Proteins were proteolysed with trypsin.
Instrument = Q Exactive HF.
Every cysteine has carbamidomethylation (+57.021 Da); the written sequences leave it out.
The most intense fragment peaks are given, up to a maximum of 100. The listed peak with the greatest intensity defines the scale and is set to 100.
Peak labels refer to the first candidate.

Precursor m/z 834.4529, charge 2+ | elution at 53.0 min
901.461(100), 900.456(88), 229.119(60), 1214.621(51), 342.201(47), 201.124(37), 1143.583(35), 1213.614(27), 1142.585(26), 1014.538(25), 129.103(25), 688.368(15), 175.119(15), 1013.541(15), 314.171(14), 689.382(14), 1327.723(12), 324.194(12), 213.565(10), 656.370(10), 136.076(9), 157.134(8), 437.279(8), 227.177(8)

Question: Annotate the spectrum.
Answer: 175.119 y1 +R | 688.368 y6 | 900.456 y8 +PD | 1013.541 y9 +I | 1142.585 y10 +E | 1213.614 y11 +A | 229.119 b2 +EV | 342.201 b3 +L | 324.194 b3-H2O | 437.279 b4-H2O | 201.124 a2 | 227.177 int LL | 314.171 int LAE | 901.461 y8 isotope | 1143.583 y10 isotope

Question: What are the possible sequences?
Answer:
  EVLLAEIPDAEQGKR [very strong, 99%]

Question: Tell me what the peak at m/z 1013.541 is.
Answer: At m/z 1013.541: y9, corresponding to the last 9 residues (IPDAEQGKR), charge 1+.

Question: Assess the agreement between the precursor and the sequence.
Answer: The calculated m/z is 834.4518, so the error is +1.3 ppm.